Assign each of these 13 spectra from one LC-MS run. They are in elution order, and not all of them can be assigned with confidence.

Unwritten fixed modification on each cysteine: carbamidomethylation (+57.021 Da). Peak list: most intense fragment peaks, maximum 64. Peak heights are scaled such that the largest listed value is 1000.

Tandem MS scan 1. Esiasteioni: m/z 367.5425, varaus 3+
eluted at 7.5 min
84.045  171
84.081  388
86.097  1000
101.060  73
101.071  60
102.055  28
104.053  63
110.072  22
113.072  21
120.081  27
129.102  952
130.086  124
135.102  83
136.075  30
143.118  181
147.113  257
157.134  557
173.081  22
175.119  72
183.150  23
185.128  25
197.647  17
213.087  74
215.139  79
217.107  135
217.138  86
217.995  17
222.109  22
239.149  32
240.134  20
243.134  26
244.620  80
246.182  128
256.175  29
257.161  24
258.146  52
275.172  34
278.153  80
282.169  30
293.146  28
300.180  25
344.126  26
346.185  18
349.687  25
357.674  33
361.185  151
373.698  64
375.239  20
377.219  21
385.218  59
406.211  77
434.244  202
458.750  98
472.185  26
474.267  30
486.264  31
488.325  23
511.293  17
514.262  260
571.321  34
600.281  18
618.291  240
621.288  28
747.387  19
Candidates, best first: {"AIGIKPDMQK": "95%"}
Precursor error: -0.3 ppm | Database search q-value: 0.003
Fragment annotation:
immonium L/I: 86.097
y1-H2O: 129.102
a2: 157.134
immonium K-NH3: 84.081
y1: 147.113
y5: 618.291
immonium Q-NH3: 84.045
y1-NH3: 130.086
y8^2: 458.750
y3: 406.211
y6^2: 373.698
immonium M: 104.053
immonium Q: 101.071
y2-NH3: 258.146
y2: 275.172
int PDM: 344.126
int PDMQ: 472.185
b2: 185.128
y2-H2O: 257.161
y5-H2O: 600.281

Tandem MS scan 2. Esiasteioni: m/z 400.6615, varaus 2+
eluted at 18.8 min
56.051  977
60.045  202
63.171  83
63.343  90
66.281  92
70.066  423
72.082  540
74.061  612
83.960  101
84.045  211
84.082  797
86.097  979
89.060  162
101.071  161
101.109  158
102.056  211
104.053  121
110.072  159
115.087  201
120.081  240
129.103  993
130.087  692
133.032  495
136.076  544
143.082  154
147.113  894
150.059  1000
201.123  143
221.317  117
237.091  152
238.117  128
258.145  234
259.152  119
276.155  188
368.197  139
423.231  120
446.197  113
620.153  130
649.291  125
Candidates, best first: no reliable match

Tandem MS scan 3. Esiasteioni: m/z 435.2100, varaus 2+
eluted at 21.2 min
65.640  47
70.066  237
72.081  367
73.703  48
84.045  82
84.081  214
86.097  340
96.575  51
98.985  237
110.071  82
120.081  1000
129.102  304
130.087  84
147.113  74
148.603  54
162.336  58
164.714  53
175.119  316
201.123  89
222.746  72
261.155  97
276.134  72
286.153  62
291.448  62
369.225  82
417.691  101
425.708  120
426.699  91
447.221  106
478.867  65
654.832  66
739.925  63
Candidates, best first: unidentified

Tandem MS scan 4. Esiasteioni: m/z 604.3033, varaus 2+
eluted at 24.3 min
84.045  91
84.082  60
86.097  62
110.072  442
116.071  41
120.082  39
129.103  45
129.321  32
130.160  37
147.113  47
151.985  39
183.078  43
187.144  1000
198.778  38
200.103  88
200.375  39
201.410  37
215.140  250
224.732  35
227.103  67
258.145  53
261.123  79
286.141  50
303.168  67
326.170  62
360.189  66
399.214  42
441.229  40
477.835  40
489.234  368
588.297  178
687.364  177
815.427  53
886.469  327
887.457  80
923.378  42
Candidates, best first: not identified

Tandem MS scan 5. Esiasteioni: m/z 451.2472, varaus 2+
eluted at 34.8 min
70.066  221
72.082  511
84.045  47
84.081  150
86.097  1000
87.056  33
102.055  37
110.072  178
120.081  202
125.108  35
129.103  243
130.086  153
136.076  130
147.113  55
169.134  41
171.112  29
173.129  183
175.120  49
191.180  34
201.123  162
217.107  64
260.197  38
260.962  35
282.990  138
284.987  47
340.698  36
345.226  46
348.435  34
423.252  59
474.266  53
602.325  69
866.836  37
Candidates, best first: {"KNGNNNLK": "55%"}
Fragment annotation:
immonium L/I: 86.097
y1-H2O: 129.103
y1-NH3: 130.086
immonium K-NH3: 84.081
y5: 602.325
y1: 147.113
y2: 260.197
immonium N: 87.056

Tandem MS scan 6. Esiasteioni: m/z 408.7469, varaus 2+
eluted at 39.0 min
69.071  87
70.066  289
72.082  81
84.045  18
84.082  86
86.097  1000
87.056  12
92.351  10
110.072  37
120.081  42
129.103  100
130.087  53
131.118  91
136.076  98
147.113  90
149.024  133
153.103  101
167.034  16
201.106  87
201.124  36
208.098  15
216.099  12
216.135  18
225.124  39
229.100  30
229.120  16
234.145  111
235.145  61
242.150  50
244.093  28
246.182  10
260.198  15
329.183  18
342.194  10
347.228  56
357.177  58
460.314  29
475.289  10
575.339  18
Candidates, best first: {"IQDLLSK": "75%"}
Fragment annotation:
immonium L/I: 86.097
y2: 234.145
y1-H2O: 129.103
y1: 147.113
immonium K-NH3: 84.082
b3: 357.177
y3: 347.228
y1-NH3: 130.087
b2: 242.150
b2-NH3: 225.124
int LS: 201.124
y4: 460.314
int QD: 244.093
a3: 329.183
y5: 575.339
y2-H2O: 216.135
immonium Q-NH3: 84.045
int DL: 229.120
int QD-CO: 216.099

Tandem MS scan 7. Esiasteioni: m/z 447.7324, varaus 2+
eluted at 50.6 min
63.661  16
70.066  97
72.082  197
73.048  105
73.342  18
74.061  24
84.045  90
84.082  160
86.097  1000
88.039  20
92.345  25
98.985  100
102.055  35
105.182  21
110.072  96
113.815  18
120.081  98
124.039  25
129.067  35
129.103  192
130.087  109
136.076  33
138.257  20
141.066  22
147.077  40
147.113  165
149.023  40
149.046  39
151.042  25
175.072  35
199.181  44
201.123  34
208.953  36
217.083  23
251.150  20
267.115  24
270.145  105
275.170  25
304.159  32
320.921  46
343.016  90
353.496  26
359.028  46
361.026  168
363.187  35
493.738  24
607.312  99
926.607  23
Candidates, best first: {"SSLPFSEK": "45%"}
Fragment annotation:
immonium L/I: 86.097
y1-H2O: 129.103
y1: 147.113
immonium K-NH3: 84.082
y1-NH3: 130.087
b3-H2O: 270.145
y5: 607.312
immonium F: 120.081
immonium P: 70.066
immonium E-H2O: 84.045
a2: 147.077
immonium E: 102.055
b2: 175.072
y3: 363.187
int SL: 201.123
y5^2: 304.159
int SE: 217.083

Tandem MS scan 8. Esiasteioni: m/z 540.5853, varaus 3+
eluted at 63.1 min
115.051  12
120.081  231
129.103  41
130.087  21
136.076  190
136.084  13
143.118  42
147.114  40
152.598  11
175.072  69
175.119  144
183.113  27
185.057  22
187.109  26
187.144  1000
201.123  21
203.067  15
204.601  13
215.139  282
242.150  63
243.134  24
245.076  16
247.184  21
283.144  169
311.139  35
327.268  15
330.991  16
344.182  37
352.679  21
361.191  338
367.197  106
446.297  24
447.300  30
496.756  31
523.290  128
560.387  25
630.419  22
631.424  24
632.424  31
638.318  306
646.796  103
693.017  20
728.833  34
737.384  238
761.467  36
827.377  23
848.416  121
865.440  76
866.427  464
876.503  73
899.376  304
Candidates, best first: {"FYAMDRDNRFER": "25%"}
Fragment annotation:
y5^2: 361.191
b7: 899.376
immonium F: 120.081
immonium Y: 136.076
a2: 283.144
y1: 175.119
y10-NH3^2: 646.796
b2: 311.139
y7^2: 496.756
y5-NH3^2: 352.679

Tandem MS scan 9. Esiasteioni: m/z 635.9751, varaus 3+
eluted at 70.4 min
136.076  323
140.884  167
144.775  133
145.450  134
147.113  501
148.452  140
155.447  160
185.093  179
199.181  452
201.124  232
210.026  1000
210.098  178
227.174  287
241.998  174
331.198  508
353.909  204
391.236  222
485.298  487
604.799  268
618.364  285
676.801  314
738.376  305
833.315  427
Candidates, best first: no reliable match

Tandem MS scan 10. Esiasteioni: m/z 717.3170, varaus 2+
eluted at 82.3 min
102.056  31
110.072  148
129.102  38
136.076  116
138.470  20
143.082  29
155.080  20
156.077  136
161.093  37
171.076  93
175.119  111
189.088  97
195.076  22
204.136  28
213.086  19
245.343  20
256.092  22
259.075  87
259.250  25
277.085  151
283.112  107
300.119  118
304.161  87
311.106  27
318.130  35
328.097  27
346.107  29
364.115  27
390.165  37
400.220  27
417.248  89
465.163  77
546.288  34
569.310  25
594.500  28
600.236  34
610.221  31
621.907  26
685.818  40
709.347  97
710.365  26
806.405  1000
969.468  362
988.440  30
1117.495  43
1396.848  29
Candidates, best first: unassigned

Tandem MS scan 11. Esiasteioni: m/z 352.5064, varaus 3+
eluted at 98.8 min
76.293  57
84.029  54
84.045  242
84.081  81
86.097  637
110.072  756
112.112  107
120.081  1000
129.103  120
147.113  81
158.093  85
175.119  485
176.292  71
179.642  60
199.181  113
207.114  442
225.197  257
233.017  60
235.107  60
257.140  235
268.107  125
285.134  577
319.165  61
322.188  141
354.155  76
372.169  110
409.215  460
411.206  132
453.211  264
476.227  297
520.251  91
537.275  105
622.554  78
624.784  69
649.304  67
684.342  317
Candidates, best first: none found

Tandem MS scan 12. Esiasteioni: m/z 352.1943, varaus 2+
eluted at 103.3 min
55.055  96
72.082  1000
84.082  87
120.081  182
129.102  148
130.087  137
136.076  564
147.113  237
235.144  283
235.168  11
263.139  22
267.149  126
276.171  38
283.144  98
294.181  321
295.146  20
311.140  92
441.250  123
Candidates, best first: not identified

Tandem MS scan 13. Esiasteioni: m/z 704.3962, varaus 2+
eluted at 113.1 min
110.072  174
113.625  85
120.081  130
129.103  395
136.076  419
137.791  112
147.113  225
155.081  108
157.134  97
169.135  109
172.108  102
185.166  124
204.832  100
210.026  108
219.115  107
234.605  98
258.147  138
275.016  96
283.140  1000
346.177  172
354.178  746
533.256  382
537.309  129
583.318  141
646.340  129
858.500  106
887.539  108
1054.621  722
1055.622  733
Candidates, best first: no reliable match

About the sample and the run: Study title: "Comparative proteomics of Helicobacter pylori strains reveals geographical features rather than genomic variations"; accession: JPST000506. The sample: organism: Helicobacter pylori. Cleaved with trypsin.